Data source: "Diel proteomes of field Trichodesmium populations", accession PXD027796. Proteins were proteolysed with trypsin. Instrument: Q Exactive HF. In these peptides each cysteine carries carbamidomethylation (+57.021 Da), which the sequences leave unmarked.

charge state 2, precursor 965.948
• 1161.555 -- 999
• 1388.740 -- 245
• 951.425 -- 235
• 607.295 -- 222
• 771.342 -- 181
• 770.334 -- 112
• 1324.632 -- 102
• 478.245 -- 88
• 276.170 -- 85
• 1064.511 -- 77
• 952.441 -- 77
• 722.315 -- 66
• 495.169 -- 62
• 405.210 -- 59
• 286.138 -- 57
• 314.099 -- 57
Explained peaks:
276.170,b2
405.210,b3
478.245,y4
495.169,internal-EDSY
607.295,y5
722.315,y6
770.334,b6
951.425,y9
1064.511,y10
1161.555,y11
1324.632,y12
ID: FKEDSYPISAADETTQ(+0.98)K
Match probability: 95%
Could also be: n/a
Share of listed intensity explained: 77%
Precursor neutral mass: 1929.881 Da
Residues whose order the peaks leave open: F1-K2, D4-S5, S9-A11, T14-K17